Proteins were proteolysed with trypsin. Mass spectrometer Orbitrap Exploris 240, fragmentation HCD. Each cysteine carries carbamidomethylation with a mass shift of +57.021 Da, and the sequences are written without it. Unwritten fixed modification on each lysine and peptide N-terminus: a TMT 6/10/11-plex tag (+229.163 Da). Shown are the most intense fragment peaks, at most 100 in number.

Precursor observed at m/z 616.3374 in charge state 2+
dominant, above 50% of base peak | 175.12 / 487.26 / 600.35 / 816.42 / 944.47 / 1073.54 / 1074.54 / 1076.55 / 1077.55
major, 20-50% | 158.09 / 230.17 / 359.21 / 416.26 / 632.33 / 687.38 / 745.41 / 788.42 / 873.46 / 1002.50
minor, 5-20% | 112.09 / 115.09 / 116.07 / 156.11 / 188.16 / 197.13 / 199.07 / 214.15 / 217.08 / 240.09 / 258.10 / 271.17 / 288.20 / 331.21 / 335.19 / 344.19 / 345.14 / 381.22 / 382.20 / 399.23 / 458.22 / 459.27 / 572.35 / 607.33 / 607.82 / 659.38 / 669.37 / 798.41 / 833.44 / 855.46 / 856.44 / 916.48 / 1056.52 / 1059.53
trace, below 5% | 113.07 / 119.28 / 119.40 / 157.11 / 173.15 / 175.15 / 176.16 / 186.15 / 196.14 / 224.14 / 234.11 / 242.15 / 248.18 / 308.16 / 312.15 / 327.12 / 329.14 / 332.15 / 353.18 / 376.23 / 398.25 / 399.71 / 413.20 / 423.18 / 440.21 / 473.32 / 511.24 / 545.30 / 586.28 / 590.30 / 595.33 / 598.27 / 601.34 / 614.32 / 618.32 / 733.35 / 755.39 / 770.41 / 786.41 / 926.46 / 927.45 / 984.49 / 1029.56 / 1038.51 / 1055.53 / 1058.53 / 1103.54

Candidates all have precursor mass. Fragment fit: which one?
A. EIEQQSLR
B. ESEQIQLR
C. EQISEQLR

Which one? C, EQISEQLR.

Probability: 99%
Peak annotations: R-NH3 immonium at 112.09 | y1-H2O at 157.11 | y1-NH3 at 158.09 | y1 at 175.12 | internal SE-H2O at 199.07 | internal QI-CO at 214.15 | internal SE at 217.08 | intact tag at 230.17 | internal EQ-H2O at 240.09 | internal QI at 242.15 | internal EQ at 258.10 | y2-NH3 at 271.17 | y2 at 288.20 | y5-NH3(2+) at 308.16 | internal SEQ-H2O at 327.12 | a1 at 331.21 | internal SEQ at 345.14 | b1 at 359.21 | y3-H2O at 398.25 | y3-NH3 at 399.23 | y3 at 416.26 | internal QISE at 458.22 | a2 at 459.27 | b2 at 487.26 | y4 at 545.30 | a3 at 572.35 | b3 at 600.35 | precursor-H2O(2+) at 607.33 | precursor-NH3(2+) at 607.82 | y5-H2O at 614.32 | y5 at 632.33 | a4 at 659.38 | b4-H2O at 669.37 | b4 at 687.38 | y6 at 745.41 | a5 at 788.42 | b5-H2O at 798.41 | b5 at 816.42 | y7-H2O at 855.46 | y7-NH3 at 856.44 | y7 at 873.46 | a6 at 916.48 | b6-H2O at 926.46 | b6-NH3 at 927.45 | b6 at 944.47